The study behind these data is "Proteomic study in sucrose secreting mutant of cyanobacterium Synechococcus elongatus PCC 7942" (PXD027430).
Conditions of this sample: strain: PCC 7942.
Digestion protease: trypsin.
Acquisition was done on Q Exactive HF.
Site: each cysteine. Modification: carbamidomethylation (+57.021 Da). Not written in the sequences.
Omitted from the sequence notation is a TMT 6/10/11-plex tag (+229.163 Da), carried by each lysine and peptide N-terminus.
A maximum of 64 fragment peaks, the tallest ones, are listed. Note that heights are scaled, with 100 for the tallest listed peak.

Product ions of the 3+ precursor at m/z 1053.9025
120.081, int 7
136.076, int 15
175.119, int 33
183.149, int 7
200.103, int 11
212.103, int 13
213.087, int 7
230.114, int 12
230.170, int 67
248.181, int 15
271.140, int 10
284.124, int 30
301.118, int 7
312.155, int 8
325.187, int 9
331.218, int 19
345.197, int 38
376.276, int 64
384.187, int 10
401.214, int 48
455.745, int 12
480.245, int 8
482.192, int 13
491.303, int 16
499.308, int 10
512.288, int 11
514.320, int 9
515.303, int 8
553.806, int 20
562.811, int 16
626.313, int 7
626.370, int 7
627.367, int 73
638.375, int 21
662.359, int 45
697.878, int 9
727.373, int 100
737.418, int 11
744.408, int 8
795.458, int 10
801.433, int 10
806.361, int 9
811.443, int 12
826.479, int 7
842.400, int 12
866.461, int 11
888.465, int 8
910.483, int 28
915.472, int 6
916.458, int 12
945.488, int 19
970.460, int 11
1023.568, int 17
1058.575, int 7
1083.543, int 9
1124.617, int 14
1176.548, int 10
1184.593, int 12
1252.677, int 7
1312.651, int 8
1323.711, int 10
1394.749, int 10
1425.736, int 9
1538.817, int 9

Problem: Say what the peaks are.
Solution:
175.119 y1+
200.103 internal AQ
212.103 internal TQ-H2O
213.087 internal DP
230.114 internal TQ
230.170 cleaved tag
271.140 internal QAA
284.124 internal PAD
331.218 b1+
384.187 y3-NH3+
401.214 y3+
499.308 b3+
626.313 internal PADLTQ
627.367 b4+
727.373 y6+
795.458 b6+
842.400 y7+
910.483 b7+
970.460 y8+
1023.568 b8+
1083.543 y9+
1124.617 b9+
1184.593 y10+
1252.677 b10+
1312.651 y11+
1323.711 b11+
1394.749 b12+
1425.736 y12+
1538.817 y13+

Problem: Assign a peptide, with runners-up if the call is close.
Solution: {"TPAQPADLTQAAQVILQTLQDPTQPER": "99%"}

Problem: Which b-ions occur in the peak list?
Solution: b1, b3, b4, b6, b7, b8, b9, b10, b11 and b12.